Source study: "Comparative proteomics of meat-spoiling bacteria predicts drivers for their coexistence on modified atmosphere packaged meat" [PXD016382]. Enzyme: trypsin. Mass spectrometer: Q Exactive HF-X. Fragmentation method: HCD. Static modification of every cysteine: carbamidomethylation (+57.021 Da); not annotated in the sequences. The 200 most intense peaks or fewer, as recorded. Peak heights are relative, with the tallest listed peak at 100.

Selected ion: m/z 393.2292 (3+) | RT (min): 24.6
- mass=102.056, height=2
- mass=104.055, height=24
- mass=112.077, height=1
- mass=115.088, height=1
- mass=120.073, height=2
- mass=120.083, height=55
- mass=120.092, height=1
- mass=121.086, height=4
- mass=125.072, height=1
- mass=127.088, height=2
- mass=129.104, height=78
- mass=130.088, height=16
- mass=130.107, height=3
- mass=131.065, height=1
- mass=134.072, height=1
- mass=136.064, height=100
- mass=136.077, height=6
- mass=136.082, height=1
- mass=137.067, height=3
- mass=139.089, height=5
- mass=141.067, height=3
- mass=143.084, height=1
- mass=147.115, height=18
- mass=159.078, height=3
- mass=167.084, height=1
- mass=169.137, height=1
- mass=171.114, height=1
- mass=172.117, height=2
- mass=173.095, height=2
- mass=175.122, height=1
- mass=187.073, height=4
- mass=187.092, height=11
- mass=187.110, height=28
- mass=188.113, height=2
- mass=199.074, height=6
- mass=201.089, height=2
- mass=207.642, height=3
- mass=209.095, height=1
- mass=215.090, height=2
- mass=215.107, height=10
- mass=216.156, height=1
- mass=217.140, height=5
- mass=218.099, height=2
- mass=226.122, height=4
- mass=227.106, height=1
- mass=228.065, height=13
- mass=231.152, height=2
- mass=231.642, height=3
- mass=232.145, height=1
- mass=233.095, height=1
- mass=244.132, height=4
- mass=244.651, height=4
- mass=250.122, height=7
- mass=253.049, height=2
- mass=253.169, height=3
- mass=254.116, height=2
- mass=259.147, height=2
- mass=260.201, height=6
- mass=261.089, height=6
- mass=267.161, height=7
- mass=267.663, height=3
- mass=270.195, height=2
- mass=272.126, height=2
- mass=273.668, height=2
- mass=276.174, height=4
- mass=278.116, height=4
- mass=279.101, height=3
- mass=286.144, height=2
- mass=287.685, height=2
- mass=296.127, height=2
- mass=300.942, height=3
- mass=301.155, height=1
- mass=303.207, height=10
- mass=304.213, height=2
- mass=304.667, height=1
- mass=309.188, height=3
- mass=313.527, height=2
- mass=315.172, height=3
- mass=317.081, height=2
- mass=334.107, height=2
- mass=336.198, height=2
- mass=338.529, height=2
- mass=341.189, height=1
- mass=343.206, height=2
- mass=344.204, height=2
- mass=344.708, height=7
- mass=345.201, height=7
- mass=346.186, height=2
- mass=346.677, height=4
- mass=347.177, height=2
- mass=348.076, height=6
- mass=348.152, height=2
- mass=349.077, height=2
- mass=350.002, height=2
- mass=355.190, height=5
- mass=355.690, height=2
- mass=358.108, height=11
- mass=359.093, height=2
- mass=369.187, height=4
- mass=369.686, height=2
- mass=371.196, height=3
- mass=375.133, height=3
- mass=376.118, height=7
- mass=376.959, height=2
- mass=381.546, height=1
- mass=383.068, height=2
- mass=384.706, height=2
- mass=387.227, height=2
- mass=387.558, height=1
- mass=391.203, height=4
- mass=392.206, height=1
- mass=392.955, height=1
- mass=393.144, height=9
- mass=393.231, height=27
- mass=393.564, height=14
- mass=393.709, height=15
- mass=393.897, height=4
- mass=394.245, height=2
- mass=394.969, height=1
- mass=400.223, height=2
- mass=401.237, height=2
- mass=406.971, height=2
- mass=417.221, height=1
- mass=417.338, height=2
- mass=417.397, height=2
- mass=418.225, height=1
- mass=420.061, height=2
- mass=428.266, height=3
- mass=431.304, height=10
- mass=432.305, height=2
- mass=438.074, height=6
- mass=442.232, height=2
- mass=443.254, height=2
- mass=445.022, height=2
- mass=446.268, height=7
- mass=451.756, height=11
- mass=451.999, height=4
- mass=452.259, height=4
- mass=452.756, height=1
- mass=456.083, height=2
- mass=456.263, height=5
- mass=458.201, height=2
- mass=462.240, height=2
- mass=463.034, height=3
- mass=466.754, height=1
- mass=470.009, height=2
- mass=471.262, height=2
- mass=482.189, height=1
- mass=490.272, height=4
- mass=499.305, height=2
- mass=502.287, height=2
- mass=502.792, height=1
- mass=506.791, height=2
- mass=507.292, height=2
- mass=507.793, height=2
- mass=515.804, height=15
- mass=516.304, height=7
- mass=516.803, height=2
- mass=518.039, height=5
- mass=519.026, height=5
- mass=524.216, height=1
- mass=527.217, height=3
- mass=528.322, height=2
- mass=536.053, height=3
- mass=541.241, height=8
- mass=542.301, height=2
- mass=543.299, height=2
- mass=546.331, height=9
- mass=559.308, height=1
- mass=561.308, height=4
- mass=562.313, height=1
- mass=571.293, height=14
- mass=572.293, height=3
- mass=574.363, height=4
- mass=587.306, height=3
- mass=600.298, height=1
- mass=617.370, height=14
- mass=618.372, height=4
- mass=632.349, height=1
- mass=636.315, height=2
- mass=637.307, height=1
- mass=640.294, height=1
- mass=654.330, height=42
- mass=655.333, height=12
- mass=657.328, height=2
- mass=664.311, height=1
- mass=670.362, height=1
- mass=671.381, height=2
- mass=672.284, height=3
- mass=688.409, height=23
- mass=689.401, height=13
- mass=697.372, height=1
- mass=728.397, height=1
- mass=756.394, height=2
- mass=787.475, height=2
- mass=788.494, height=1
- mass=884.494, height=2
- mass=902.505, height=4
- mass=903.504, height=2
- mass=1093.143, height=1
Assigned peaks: 120.083 imm. F; 121.086 imm. F M+1; 129.104 y1-18; 130.088 y1-17; 130.107 y1-18 M+1; 147.115 y1; 207.642 y4-17^2; 216.156 y4^2; 259.147 b2-17; 273.668 y5^2; 276.174 b2; 286.144 internal DVA; 301.155 internal DKG; 303.207 y3; 304.213 y3 M+1; 309.188 y6^2; 315.172 internal ADK; 336.198 y7-17^2; 344.204 y10^3; 344.708 y7^2; 387.227 precursor-18^3; 387.558 precursor-18^3 M+1; 391.203 b3; 392.206 b3 M+1; 393.231 precursor^3; 393.564 precursor^3 M+1; 393.897 precursor^3 M+2; 400.223 internal DKGV; 431.304 y4; 432.305 y4 M+1; 451.756 y9^2; 452.259 y9^2 M+1; 452.756 y9^2 M+2; 466.754 b9^2; 490.272 b4; 507.292 y10-17^2; 507.793 y10-17^2 M+1; 515.804 y10^2; 516.304 y10^2 M+1; 516.803 y10^2 M+2; 528.322 y5-18; 546.331 y5; 561.308 b5; 562.313 b5 M+1; 617.370 y6; 618.372 y6 M+1; 632.349 b6; 671.381 y7-17; 688.409 y7; 787.475 y8; 884.494 y9-18; 902.505 y9; 903.504 y9 M+1
Peptide call: FKDVAADKGVK
Confidence: almost certain, 99%
Chemical formula: C53H88N14O16; Calculated mass: 1176.6503 Da; Mass error: +13.1 ppm; Cleavages seen: 10 of 10; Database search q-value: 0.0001; Source protein: Dihydrolipoamide acetyltransferase component of pyruvate dehydrogenase complex (RAK27_16750, A0AAW9K7Y3); Position in protein: 355-365; Species: Carnobacterium maltaromaticum; Order taken from the database: none